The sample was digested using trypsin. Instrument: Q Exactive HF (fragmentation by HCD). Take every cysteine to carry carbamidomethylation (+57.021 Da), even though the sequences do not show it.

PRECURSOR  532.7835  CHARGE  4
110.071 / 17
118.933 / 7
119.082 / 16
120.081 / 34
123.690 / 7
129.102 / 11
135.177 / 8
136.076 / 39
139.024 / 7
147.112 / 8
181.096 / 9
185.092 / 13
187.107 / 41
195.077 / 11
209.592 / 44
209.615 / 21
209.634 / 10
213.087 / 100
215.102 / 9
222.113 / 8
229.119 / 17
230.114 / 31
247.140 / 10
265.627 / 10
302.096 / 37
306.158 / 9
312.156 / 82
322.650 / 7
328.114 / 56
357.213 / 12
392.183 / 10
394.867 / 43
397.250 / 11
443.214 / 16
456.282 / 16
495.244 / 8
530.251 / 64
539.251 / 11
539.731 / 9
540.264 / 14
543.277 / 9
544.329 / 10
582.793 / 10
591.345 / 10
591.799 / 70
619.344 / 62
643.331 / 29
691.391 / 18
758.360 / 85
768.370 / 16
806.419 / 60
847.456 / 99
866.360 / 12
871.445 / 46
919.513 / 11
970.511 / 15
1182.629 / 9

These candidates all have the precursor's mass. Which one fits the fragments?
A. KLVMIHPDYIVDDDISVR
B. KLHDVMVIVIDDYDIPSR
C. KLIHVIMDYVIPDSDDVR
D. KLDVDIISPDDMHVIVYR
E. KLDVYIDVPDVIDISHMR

E fits best. Number of matched b and y ions: 0 for A, 0 for B, 0 for C, 2 for D and 16 for E.

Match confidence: 99%
Assignments: 110.071 immonium H, 136.076 immonium Y, 185.092 internal PD-CO, 187.107 internal DV-CO, 213.087 internal PD, 215.102 internal DV, 222.113 y3^2, 229.119 internal LD, 265.627 y4^2, 306.158 y2, 312.156 internal DVP, 357.213 b3, 392.183 internal YID, 394.867 y10^3, 443.214 y3, 456.282 b4, 530.251 y4, 540.264 internal PDVID, 543.277 y9^2, 582.793 y10-H2O^2, 591.345 a5, 591.799 y10^2, 619.344 b5, 643.331 y5, 758.360 y6, 847.456 b7, 871.445 y7, 970.511 y8